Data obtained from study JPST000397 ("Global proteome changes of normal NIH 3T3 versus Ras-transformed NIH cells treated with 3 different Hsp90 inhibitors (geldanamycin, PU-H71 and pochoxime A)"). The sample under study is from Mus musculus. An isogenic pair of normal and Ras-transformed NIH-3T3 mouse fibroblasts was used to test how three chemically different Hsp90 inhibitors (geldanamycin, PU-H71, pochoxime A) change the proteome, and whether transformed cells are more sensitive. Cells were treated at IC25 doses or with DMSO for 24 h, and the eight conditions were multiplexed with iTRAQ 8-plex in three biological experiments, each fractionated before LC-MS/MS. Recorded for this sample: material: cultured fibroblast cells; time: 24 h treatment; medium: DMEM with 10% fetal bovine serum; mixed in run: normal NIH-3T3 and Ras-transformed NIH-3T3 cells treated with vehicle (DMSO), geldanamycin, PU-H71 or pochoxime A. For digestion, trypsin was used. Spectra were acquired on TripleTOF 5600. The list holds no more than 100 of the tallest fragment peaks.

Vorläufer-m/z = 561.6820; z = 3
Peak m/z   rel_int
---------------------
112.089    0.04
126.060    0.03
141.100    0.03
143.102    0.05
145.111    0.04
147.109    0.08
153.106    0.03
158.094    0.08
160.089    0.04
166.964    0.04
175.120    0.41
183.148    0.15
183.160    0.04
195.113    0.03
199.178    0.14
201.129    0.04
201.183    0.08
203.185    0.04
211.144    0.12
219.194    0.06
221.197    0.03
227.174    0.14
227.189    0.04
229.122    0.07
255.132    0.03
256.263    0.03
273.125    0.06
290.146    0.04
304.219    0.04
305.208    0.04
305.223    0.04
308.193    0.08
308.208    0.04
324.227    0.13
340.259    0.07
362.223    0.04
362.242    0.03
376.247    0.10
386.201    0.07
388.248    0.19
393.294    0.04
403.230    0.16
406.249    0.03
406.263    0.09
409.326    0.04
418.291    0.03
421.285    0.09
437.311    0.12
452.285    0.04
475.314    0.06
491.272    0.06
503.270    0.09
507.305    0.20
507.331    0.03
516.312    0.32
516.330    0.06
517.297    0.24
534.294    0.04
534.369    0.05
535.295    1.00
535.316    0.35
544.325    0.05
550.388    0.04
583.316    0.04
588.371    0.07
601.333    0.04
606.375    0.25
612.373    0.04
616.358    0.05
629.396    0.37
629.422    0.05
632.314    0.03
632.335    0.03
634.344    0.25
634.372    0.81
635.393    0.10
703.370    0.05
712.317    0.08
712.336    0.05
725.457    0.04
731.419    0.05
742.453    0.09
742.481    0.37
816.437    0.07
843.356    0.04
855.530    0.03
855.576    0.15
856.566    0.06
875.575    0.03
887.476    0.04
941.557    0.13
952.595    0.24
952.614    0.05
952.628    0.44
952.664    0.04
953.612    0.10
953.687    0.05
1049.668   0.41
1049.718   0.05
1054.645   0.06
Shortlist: {"(itraq8)-TEVPPLLLILDR": "near certain, 99%"}
Elemental formula: C71[13C]7H135N18[15N]O21 | Calculated mass: 1682.0285 Da | Intensity explained: 57% | Cleavages seen: 11 of 11 | From protein: Vacuolar protein sorting-associated protein 45 (Vps45, P97390) | Protein positions: 207-218 | Species: Mus musculus | Precursor neutral mass: 1682.024 Da | Order taken from the database: none
Fragment annotation: 535.295 -> b2, 634.372 -> b3, 175.120 -> y1, 1049.668 -> y9, 629.396 -> y5, 742.481 -> y6, 516.312 -> y4, 606.375 -> a3, 517.297 -> b2-H2O, 507.305 -> a2, 403.230 -> y3, 183.148 -> internal PL-CO, 855.576 -> y7, 227.174 -> internal LL, 941.557 -> b6, 324.227 -> internal PLL, 211.144 -> internal PL, 437.311 -> internal PLLL, 406.263 -> b1, 158.094 -> y1-NH3, 386.201 -> y3-NH3, 340.259 -> internal LLL, 1054.645 -> b7, 516.330 -> y9-H2O++, 273.125 -> y2-NH3, 731.419 -> b4, 616.358 -> b3-H2O, 952.614 -> y8, 612.373 -> y5-NH3, 290.146 -> y2, 725.457 -> y6-NH3, 195.113 -> internal PP